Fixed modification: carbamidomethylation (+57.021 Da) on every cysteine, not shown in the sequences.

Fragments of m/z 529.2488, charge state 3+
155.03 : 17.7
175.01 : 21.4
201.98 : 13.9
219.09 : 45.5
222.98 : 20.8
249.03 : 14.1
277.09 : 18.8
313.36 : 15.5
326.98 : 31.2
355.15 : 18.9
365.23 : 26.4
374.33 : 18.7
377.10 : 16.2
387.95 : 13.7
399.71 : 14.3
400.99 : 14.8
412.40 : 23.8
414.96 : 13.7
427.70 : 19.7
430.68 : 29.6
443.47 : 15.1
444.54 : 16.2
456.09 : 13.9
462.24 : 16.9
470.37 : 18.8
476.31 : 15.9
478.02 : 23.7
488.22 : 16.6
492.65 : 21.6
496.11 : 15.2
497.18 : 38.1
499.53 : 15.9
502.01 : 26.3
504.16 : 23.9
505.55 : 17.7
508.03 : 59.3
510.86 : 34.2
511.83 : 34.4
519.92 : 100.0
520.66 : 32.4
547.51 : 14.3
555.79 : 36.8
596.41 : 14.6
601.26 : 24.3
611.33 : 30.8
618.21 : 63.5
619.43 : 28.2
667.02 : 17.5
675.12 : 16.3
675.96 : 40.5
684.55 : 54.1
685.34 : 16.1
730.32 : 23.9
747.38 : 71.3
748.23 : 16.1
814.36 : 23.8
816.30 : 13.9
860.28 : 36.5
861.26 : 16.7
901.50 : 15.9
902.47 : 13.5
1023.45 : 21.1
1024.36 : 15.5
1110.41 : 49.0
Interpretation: AM[Oxidation]EQSYIENNSKR [0.99]
Formula: C64H104N20O25S | Theoretical neutral mass: 1584.7202 Da | Precursor mass error: +2.7 ppm | Species: Filifactor alocis | Observed mass: 1584.725 Da | Residues whose order the peaks leave open: A1-M2, E3-Q4, N10-K12
Annotation: y1 at 175.01; y4 at 504.16; y5 at 618.21; y6 at 747.38; y6++ at 374.33; y7 at 860.28; y7++ at 430.68; y8 at 1023.45; y9 at 1110.41; y9++ at 555.79; y11++ at 684.55; b2 at 219.09; y5-NH3 at 601.26; y6 isotope at 748.23; y7 isotope at 861.26; y8 isotope at 1024.36

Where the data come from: Sample: Filifactor alocis. The proteins underwent trypsin digestion. Instrument used: Orbitrap Fusion. Fragmentation used: HCD. Expect fragment mass errors of up to 0.5 m/z.